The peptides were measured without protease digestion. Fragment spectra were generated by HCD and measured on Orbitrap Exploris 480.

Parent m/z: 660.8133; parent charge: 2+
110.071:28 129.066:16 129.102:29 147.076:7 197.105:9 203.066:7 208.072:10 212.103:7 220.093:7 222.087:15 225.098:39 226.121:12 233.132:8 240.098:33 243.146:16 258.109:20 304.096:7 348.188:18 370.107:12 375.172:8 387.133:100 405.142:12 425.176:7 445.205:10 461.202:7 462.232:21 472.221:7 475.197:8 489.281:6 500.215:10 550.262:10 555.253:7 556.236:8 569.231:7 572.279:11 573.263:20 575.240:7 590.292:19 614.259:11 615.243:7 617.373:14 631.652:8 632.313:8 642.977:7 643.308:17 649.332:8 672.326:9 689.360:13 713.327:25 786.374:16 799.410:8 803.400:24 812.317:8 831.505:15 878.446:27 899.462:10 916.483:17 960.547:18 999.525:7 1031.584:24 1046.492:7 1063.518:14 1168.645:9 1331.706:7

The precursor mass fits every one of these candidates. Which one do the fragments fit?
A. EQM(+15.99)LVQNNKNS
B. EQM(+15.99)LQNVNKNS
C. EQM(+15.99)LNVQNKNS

C fits best. Matched b and y ions by option: 8 for A, 8 for B and 10 for C.

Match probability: 99%
Labelled peaks:
| m/z | ion |
|---|---|
| 203.07 | y(2)-NH3+ |
| 220.09 | y(2)+ |
| 240.10 | b(2)-H2O+ |
| 243.15 | internal NK |
| 258.11 | b(2)+ |
| 348.19 | y(3)+ |
| 375.17 | internal M(+15.99)LN |
| 387.13 | b(3)-H2O+ |
| 405.14 | b(3)+ |
| 445.21 | y(4)-NH3+ |
| 462.23 | y(4)+ |
| 500.22 | b(4)-H2O+ |
| 572.28 | y(5)-H2O+ |
| 573.26 | y(5)-NH3+ |
| 590.29 | y(5)+ |
| 614.26 | b(5)-H2O+ |
| 615.24 | b(5)-NH3+ |
| 672.33 | y(6)-NH3+ |
| 689.36 | y(6)+ |
| 713.33 | b(6)-H2O+ |
| 786.37 | y(7)-NH3+ |
| 803.40 | y(7)+ |
| 899.46 | y(8)-NH3+ |
| 916.48 | y(8)+ |
| 999.53 | y(9)-CH4SO+ |
| 1046.49 | y(9)-NH3+ |
| 1063.52 | y(9)+ |
Likely interfering peptide: SHGTHEYHAETIKNVRT [z=3] - b(2)+ 225.10, y(4)+ 489.28, y(5)+ 617.37, y(7)+ 831.51, y(8)+ 960.55, y(9)+ 1031.58, y(10)+ 1168.65, y(11)+ 1331.71